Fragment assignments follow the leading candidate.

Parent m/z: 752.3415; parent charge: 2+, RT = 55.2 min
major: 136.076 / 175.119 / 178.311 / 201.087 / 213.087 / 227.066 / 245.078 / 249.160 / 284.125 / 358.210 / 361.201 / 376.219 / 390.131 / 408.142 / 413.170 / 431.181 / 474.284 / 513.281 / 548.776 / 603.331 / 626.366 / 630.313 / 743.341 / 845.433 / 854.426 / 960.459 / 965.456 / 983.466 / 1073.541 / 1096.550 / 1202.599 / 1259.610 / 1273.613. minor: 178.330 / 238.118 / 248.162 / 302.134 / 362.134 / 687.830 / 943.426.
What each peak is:
983.466: y7
743.341: prec-18^2
136.076: imm Y
1096.550: y8
854.426: y6
245.078: b2
408.142: b3
630.313: y9^2
1259.610: y9
965.456: y7-18
513.281: y4
626.366: y5
376.219: y3
227.066: b2-18
358.210: y3-18
548.776: y8^2
390.131: b3-18
248.162: y2
687.830: y10^2
Leading candidate: EDYLEC[Nethylmaleimide]LHQTK 99%
Mods: N-ethylmaleimide on C6 | Calculated mass: 1502.6711 Da | Intensity explained: 52% | Bonds covered: 9 of 10 | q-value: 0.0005
Likely also present: ETAEIDNQEIWR, charge 2, m/z 752.36; its peaks: y1 175.119, b3 302.134, y2 361.201, b4 431.181, y3 474.284, y4 603.331, y6 845.433, y7 960.459, y8 1073.541

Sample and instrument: The study's record names Yarrowia lipolytica and Rhodotorula toruloides. Sample conditions: strain: IFO0880; material: cells; method: label-free data-dependent acquisition, Orbitrap Fusion Lumos. Protease for the digest: trypsin. The spectra were recorded with HCD fragmentation.